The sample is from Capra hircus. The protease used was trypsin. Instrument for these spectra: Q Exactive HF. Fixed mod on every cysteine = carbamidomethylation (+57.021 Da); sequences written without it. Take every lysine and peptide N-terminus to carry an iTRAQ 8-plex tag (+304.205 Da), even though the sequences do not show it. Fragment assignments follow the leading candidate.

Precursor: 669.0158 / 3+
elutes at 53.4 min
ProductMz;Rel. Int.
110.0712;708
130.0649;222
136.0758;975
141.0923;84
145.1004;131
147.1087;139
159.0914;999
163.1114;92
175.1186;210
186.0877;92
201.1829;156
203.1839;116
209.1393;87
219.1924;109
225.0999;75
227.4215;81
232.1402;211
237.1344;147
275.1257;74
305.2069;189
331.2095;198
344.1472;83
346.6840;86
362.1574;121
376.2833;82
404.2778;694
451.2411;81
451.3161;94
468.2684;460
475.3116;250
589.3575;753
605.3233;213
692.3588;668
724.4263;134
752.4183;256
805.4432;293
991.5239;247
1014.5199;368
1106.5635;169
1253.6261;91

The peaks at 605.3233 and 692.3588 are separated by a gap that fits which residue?
gap=87.0355; residue=serine (S); residue mass=87.0320

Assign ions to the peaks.
y1 +R at 175.1186; y2 +G at 232.1402; y3 +V at 331.2095; y4 +H at 468.2684; y5 +H at 605.3233; y6 +S at 692.3588; y6++ at 346.6840; y7 +I at 805.4432; y8 +W at 991.5239; y9 +D at 1106.5635; y10 +F at 1253.6261; b1 +V at 404.2778; b2 +A at 475.3116; b3 +N at 589.3575; b4 +Y at 752.4183; b6 +FD at 1014.5199; y4-NH3 at 451.2411; a1 at 376.2833; a4 at 724.4263; int. AN at 186.0877; int. HV-CO at 209.1393; int. SH at 225.0999; int. HV at 237.1344; int. HH at 275.1257; int. SHH-H2O at 344.1472; int. SHH at 362.1574; Imm-H at 110.0712; Imm-Y at 136.0758; Imm-W at 159.0914

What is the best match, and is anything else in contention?
1. VANYFDWISHHVGR (near certain)

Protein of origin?
Complement factor I (CFI, A0A452DTU9), residues 632 to 645; number of other genes with the same peptide: 1.

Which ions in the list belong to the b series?
b1, b2, b3, b4 and b6.